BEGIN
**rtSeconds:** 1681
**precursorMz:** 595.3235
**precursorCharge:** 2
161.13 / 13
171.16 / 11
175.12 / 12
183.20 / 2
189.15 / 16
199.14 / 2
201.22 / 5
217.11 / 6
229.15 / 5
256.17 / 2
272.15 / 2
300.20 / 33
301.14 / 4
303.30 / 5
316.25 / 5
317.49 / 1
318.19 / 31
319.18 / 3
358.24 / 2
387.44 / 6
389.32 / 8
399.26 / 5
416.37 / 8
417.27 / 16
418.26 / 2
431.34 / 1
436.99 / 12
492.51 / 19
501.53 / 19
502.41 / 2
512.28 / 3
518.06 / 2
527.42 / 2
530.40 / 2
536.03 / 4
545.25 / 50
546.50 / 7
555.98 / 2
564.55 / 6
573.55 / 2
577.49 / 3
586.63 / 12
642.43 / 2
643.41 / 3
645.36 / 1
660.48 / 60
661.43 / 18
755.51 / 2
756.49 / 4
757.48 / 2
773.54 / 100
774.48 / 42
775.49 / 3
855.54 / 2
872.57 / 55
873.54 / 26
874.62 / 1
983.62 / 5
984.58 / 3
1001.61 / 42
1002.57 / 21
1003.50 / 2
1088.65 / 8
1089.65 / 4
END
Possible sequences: {"TSEVLDEIKR": 0.99}
Mods: none
Chemical formula: C50H88N14O19
Matched intensity: 83%
Bond coverage: 9 of 9
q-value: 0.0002
Observed mass: 1188.632 Da
Order not fixed by the main ion series: none
Matched peaks: 773.54 (y6), 660.48 (y5), 872.57 (y7), 545.25 (y4), 1001.61 (y8), 300.20 (b3-H2O), 318.19 (b3), 873.54 (y7 isotope), 1002.57 (y8 isotope), 492.51 (y8-H2O²⁺), 501.53 (y8²⁺), 661.43 (y5 isotope), 189.15 (b2), 417.27 (b4), 161.13 (a2), 586.63 (precursor-H2O²⁺), 436.99 (y7²⁺), 175.12 (y1), 171.16 (b2-H2O), 1088.65 (y9), 416.37 (y3), 389.32 (a4), 387.44 (y6²⁺), 303.30 (y2), 983.62 (y8-H2O), 399.26 (b4-H2O), 1089.65 (y9 isotope), 512.28 (b5-H2O), 643.41 (y5-NH3), 755.51 (y6-H2O), 418.26 (b4 isotope), 855.54 (y7-NH3), 530.40 (b5), 642.43 (y5-H2O), 645.36 (b6)

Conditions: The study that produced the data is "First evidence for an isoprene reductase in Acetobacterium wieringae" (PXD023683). Conditions of this sample: organism: enrichment culture (Acetobacterium wieringae and Comamonas sp.); material: cells; medium: H2/bicarbonate minimal medium; treatment: no isoprene; time: 10 days. Protein digestion was performed with trypsin. The mass spectrometer used was Orbitrap Fusion Lumos, with HCD as the fragmentation method. MS2 resolution: low (0.5 m/z tolerance).